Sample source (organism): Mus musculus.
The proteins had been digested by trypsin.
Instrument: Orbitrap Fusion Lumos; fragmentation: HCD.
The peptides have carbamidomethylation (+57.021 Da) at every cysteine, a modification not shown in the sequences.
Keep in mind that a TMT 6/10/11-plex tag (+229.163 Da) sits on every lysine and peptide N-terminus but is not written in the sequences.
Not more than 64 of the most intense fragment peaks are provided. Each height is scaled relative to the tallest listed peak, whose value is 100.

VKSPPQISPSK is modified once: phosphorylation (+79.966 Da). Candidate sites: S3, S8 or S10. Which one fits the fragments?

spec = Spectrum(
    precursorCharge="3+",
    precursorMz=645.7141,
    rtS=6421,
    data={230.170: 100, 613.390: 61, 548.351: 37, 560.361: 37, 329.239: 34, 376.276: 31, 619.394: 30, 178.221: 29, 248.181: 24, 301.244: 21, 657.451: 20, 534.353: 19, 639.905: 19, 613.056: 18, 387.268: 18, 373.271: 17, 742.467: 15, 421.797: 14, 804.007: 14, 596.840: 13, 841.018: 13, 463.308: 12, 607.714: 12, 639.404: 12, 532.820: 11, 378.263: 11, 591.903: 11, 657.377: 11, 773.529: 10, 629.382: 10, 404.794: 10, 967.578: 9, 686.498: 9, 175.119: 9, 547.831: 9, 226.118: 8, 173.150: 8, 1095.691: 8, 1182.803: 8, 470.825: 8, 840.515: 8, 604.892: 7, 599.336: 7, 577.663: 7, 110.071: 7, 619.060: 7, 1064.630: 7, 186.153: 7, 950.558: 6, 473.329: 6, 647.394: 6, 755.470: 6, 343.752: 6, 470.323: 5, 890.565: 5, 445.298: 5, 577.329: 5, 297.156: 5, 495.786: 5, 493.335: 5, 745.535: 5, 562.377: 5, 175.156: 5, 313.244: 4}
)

site: S8 | peptide: VKSPPQIS[+79.9663]PSK. The evidence from y2 at 463.308 and y3 at 560.361 fits S8 and not S10. For b3^2 at 387.268, b6^2 at 548.351 and b3 at 773.529, S8 gives a match and placement on S3 gives none.

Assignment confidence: very high
Identified fragments:
230.170: tag ion
301.244: a1
329.239: b1
343.752: b2^2
376.276: y1
378.263: b3-H2O^2
387.268: b3^2
445.298: y2-H2O
463.308: y2
532.820: y8-H3PO4^2
548.351: b6^2
560.361: y3
604.892: b7^2
613.056: parent-H3PO4^3
629.382: y4-H3PO4
639.404: b8-H3PO4^2
639.905: b8-H3PO4^2 M+1
686.498: b2
742.467: y5-H3PO4
745.535: a3
773.529: b3
967.578: y7-H3PO4
1064.630: y8-H3PO4
1095.691: b6